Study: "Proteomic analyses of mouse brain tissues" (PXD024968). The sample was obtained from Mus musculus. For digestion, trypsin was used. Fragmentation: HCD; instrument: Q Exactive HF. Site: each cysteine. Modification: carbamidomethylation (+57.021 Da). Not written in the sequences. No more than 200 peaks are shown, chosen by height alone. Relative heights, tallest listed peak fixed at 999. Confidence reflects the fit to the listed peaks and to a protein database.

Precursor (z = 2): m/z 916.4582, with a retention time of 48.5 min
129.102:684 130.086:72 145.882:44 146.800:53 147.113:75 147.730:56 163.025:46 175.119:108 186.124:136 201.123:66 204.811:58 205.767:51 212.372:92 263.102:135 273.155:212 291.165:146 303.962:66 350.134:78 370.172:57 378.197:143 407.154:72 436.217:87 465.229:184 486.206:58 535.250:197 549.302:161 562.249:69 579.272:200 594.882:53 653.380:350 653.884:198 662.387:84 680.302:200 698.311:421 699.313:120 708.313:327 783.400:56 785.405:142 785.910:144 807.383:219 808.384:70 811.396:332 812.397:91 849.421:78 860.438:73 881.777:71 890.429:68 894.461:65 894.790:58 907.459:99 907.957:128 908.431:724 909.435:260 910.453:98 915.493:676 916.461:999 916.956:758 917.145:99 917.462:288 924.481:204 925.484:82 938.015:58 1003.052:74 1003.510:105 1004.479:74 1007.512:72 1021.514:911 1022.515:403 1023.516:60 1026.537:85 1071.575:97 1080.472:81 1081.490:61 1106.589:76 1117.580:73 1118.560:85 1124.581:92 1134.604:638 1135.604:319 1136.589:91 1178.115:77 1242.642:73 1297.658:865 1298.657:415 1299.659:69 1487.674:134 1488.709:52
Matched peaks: 147.113: y1; 291.165: y3; 378.197: y4; 465.229: y5; 579.272: y6; 708.313: y7; 807.383: y8; 908.431: y9; 1021.514: y10; 1134.604: y11; 1297.658: y12; 785.405: y15²⁺; 263.102: b2; 350.134: b3; 407.154: b4; 535.250: b5; 698.311: b6; 811.396: b7; 924.481: b8; 129.102: y1-H2O; 130.086: y1-NH3; 273.155: y3-H2O; 562.249: y6-NH3; 1003.510: y10-H2O; 1004.479: y10-NH3; 1117.580: y11-NH3; 680.302: b6-H2O; 1007.512: b9-H2O; 1106.589: b10-H2O; 783.400: a7; 916.461: parent²⁺; 186.124: int GK; 201.123: int TV; 436.217: int SGKY; 699.313: b6 isotope; 785.910: y15²⁺ isotope; 808.384: y8 isotope; 812.397: b7 isotope; 909.435: y9 isotope; 916.956: parent²⁺ isotope; 917.462: parent²⁺ 2nd isotope; 925.484: b8 isotope; 1022.515: y10 isotope; 1023.516: y10 2nd isotope; 1135.604: y11 isotope; 1298.657: y12 isotope; 1299.659: y12 2nd isotope
ID: FDSGKYILTVENSSGSK (99%)
PTMs: none
Formula: C80H126N20O29
Calculated monoisotopic mass: 1830.9000 Da
Matched intensity: 75%
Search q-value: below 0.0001
Protein match: Titin (Ttn, A2ASS6)
Species: Mus musculus
Measured neutral mass: 1830.902 Da
Stretches of unproven order: F1-D2, G15-S16